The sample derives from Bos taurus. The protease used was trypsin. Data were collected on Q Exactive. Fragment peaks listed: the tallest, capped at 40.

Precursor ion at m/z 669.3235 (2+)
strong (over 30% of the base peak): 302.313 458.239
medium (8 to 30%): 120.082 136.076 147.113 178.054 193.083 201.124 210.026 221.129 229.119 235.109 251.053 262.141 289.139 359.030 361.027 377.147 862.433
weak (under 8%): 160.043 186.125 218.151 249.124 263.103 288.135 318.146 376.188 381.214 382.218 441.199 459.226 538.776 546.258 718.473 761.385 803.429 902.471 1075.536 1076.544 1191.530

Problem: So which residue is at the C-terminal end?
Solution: Residue: lysine (K).

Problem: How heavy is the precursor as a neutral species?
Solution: 1336.632 Da, obtained as 2 × (m/z − 1.00728).

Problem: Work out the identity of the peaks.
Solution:
120.082: Imm-F
147.113: y1
235.109: a2
262.141: y2
263.103: b2
377.147: b4
761.385: y7
862.433: y8
1075.536: y11
1076.544: y11 M+1
1191.530: b12

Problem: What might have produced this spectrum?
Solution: DFGGVTNGKAEDK (high)

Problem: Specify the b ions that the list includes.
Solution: b2, b4 and b12.

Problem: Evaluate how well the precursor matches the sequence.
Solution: Against the calculated m/z of 669.3202, the error is +4.9 ppm.